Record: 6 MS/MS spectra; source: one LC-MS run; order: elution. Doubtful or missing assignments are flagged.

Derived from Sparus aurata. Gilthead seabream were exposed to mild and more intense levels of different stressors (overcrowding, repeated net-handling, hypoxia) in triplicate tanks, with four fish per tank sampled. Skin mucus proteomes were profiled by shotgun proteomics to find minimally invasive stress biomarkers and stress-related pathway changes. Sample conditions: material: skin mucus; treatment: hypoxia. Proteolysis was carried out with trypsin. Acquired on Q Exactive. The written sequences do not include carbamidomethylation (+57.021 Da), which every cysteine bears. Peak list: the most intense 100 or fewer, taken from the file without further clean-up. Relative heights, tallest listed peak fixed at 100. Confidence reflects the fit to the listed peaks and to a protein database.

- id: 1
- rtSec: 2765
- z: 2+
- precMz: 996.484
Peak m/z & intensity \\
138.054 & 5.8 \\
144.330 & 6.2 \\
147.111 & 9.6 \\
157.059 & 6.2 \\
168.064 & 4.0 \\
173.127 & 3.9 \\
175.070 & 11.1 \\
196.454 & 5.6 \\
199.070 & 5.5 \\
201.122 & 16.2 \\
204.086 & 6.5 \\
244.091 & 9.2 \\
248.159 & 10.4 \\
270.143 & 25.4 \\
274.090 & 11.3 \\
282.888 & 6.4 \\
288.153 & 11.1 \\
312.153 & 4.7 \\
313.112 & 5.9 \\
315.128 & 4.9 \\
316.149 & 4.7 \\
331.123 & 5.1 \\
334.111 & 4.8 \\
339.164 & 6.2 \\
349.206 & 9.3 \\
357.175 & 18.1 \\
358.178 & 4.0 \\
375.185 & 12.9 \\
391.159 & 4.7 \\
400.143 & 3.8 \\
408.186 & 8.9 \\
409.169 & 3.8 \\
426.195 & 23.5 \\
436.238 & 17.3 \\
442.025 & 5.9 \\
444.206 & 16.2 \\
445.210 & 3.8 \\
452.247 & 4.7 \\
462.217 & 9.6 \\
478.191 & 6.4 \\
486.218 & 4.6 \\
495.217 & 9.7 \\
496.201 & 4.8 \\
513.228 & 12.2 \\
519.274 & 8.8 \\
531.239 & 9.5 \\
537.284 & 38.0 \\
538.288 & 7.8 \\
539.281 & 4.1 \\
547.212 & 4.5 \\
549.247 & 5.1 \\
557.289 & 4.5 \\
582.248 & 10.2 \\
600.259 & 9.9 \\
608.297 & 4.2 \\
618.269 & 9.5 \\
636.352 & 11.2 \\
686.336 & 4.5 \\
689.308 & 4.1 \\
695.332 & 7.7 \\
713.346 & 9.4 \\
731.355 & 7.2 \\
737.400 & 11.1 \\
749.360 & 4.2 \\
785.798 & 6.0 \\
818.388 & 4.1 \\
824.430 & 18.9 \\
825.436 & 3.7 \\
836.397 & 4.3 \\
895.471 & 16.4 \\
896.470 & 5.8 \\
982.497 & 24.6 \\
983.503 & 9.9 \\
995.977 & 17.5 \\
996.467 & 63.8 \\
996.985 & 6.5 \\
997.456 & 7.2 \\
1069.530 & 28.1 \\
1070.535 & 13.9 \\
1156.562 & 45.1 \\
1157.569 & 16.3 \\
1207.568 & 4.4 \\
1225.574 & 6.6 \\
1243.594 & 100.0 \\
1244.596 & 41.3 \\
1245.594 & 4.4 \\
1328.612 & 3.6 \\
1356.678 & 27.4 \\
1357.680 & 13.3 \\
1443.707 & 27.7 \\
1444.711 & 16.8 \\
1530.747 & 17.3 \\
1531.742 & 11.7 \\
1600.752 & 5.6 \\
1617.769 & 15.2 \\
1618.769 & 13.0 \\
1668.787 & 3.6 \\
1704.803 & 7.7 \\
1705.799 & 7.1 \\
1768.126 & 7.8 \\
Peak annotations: no ion series assigned
Best match: no confident match

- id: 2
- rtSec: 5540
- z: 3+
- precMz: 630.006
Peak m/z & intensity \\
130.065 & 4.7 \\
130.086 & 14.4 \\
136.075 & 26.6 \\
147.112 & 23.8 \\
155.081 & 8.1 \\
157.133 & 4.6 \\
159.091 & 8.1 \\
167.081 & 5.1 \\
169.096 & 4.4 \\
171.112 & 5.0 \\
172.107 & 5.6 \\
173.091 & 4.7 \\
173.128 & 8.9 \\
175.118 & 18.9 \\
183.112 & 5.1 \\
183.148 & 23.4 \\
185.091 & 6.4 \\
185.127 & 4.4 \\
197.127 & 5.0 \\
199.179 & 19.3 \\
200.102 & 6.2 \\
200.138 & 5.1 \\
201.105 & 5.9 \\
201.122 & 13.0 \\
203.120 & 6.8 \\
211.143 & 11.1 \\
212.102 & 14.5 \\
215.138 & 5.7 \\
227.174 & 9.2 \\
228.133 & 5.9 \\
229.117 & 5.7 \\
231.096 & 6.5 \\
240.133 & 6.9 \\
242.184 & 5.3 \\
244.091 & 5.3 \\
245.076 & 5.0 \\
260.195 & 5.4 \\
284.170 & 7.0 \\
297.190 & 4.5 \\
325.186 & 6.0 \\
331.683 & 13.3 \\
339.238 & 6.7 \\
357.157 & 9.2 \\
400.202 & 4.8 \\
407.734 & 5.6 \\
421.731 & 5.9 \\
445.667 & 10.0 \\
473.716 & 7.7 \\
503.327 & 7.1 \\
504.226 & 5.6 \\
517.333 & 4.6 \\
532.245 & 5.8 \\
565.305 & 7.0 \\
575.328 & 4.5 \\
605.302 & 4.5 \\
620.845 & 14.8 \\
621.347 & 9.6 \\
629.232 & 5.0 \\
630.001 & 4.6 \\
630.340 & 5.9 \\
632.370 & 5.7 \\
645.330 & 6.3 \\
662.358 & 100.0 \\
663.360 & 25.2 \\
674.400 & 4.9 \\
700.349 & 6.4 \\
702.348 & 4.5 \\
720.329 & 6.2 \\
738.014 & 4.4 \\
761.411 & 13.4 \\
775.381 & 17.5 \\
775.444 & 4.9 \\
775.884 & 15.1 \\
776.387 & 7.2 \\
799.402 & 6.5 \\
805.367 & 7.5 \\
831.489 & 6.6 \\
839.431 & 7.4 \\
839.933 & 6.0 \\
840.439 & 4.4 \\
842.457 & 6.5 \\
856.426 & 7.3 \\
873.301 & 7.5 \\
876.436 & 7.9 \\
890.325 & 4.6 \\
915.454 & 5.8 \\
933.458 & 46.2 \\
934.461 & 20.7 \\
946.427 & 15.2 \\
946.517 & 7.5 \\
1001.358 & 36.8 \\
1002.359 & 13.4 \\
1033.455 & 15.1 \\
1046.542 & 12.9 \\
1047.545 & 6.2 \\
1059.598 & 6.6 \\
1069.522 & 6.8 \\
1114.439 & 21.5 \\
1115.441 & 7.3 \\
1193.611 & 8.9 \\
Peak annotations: no ion series assigned
Best match: no reliable match

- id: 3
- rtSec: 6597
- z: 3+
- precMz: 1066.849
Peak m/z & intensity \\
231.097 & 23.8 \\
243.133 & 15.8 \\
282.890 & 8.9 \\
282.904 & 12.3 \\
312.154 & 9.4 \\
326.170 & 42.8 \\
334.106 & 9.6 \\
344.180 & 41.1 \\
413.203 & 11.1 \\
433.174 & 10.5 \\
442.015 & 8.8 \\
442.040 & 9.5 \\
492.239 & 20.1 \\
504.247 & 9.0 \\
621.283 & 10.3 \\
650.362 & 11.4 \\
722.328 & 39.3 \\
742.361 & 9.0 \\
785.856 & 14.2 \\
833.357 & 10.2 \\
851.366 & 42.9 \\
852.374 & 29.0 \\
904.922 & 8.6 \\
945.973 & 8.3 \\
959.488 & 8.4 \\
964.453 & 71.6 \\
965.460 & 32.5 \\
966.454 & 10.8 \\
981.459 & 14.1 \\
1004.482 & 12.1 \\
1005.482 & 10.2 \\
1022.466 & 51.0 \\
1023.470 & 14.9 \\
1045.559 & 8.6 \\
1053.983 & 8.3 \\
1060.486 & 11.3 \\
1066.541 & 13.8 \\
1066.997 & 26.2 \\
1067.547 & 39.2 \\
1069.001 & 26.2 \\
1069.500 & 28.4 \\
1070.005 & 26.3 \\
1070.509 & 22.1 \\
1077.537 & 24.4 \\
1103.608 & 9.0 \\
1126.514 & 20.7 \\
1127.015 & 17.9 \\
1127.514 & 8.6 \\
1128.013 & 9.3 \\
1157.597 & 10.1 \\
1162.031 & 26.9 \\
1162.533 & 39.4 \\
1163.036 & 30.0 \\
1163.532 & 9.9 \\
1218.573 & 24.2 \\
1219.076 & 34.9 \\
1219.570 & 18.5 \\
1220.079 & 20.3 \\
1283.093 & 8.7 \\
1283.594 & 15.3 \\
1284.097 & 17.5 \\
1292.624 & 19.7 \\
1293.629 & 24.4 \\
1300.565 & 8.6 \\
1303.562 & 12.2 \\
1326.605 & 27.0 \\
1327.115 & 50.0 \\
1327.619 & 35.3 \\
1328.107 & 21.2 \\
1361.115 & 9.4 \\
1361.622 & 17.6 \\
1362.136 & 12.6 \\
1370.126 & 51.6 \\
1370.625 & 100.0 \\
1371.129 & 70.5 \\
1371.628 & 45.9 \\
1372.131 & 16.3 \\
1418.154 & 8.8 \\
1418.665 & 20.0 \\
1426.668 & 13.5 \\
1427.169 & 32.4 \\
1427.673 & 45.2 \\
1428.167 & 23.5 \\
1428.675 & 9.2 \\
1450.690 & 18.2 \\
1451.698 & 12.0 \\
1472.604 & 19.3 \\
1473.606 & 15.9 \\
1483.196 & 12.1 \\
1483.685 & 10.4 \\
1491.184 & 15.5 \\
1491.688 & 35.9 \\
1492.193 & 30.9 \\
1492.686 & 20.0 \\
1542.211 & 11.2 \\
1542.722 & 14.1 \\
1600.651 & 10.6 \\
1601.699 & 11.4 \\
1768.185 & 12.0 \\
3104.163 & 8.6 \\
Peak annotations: no ion series assigned
Best match: unidentified

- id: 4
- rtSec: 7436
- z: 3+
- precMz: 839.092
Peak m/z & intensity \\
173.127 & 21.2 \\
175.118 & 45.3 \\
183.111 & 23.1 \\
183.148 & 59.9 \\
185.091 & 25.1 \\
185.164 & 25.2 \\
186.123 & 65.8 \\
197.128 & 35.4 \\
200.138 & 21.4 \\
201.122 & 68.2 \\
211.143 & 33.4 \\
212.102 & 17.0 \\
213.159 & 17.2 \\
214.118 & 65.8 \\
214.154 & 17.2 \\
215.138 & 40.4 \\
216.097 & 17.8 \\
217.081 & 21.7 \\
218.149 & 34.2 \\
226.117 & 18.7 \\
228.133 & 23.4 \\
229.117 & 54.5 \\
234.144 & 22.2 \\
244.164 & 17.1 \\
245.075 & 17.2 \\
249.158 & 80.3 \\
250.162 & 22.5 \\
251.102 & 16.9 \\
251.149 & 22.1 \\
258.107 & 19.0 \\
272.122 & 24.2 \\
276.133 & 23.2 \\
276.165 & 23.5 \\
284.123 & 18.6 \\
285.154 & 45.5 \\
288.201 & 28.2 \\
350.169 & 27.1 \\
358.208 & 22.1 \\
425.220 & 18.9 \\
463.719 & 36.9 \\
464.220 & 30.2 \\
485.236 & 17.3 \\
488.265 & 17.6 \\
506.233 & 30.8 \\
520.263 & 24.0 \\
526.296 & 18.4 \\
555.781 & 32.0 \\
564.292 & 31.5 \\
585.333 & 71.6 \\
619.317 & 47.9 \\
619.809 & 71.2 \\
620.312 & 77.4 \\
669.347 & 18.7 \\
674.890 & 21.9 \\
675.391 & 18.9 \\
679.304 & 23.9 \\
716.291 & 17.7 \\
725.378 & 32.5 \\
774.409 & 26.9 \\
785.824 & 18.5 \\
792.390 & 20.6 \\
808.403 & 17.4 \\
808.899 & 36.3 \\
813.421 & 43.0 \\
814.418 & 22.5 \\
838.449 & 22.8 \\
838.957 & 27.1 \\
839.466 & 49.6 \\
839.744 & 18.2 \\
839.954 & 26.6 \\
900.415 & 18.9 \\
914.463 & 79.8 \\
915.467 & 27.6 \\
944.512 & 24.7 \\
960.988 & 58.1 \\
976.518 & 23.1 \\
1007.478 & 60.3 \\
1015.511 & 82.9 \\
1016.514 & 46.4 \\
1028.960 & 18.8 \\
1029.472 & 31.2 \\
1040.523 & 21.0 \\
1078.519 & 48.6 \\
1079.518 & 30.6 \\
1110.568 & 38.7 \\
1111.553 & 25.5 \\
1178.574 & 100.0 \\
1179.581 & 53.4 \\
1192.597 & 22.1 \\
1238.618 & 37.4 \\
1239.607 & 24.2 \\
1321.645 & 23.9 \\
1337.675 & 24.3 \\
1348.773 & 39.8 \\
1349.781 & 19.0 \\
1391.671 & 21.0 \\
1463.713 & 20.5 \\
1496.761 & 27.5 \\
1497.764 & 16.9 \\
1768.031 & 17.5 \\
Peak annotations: y(1) 175.118, a(2) 183.148, b(2) 211.143, y(2) 288.201, b(8)++ 463.719, b(8)++ M+1 464.220, b(9)++ 520.263, b(10)++ 555.781, y(5) 585.333, b(11)++ 619.809, b(11)++ M+1 620.312, b(12)++ 669.347, b(14)-H2O++ 792.390, y(7) 813.421, y(7) M+1 814.418, y(8) 914.463, y(8) M+1 915.467, y(9) 1015.511, y(9) M+1 1016.514, b(10) 1110.568, y(10) 1178.574, y(10) M+1 1179.581, b(11) 1238.618, b(12) 1337.675
Best match: PLSQAYHELAQVYTTNNPAELR (confidence 90%)
Bonds covered: 12 of 21

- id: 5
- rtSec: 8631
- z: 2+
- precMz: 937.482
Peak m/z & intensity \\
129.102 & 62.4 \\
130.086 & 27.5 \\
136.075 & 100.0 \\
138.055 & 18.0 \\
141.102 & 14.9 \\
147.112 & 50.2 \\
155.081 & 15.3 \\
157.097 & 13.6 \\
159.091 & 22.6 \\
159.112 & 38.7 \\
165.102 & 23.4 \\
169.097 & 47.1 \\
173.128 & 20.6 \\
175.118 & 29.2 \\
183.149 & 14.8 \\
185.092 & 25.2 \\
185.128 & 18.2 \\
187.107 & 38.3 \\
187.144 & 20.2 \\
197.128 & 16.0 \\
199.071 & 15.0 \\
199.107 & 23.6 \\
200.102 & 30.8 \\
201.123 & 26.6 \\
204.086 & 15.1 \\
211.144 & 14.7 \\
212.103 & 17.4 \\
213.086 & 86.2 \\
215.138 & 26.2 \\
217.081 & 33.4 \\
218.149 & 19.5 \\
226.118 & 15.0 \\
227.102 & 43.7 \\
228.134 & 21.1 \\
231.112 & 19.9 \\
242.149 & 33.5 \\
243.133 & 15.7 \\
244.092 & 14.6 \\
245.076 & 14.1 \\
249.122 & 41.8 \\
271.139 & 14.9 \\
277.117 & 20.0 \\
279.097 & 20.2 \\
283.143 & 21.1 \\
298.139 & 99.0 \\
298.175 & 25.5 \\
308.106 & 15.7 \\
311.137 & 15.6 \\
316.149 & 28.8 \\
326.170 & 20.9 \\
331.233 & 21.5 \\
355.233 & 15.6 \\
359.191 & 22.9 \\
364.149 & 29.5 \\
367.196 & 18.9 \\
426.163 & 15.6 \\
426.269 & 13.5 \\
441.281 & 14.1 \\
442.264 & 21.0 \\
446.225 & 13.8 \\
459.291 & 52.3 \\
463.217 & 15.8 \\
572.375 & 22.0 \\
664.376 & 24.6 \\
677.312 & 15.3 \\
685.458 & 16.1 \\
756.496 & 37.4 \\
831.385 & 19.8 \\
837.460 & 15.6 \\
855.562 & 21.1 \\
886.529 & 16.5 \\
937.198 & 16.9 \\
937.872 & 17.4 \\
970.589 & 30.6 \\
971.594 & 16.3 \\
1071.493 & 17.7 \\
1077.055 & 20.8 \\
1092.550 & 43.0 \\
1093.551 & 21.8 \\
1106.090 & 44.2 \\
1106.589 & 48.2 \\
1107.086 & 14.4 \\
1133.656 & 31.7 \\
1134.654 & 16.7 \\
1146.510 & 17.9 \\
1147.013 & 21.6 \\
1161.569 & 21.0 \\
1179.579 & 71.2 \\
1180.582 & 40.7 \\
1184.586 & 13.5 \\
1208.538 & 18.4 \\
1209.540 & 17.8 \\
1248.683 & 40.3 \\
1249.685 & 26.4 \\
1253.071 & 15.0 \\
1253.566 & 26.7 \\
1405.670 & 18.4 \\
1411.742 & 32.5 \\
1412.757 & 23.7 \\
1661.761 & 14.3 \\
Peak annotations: no ion series assigned
Best match: not identified

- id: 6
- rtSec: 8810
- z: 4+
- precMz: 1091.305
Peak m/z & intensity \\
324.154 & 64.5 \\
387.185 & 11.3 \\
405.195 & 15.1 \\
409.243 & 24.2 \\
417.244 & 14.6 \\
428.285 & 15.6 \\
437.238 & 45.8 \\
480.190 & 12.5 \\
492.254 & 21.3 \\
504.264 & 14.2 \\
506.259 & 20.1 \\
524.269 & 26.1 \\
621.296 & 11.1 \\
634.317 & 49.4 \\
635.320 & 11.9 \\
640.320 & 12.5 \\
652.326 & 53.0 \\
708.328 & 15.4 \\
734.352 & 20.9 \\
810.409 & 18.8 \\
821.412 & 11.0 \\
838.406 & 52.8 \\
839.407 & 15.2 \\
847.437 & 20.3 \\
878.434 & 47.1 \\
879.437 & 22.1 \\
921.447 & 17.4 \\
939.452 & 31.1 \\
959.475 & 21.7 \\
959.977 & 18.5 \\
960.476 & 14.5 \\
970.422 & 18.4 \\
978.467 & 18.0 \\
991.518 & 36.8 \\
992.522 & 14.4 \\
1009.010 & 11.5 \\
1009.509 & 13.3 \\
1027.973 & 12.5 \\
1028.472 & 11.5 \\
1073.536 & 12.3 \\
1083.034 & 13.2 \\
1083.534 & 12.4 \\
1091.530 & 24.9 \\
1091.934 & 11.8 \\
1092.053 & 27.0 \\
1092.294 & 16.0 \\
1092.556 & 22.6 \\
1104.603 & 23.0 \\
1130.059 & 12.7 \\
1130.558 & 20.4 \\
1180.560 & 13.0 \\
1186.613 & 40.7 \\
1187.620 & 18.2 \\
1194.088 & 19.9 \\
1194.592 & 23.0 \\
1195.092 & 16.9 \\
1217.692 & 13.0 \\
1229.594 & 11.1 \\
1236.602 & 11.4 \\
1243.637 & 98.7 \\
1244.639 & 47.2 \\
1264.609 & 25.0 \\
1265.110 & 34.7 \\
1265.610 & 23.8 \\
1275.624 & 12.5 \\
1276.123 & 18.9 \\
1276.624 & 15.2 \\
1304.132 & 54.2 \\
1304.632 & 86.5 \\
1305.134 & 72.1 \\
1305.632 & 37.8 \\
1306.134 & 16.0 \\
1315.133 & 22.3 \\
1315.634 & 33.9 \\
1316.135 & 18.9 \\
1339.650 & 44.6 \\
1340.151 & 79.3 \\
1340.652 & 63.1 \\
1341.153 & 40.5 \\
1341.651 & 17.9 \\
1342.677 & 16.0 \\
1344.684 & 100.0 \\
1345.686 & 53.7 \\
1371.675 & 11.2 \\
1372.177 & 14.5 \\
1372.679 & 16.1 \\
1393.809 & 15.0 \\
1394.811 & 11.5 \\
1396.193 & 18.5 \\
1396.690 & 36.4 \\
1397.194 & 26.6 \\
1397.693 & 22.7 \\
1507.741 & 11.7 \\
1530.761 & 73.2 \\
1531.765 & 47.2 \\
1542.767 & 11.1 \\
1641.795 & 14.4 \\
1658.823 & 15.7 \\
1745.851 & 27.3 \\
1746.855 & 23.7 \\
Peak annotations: no ion series assigned
Best match: unknown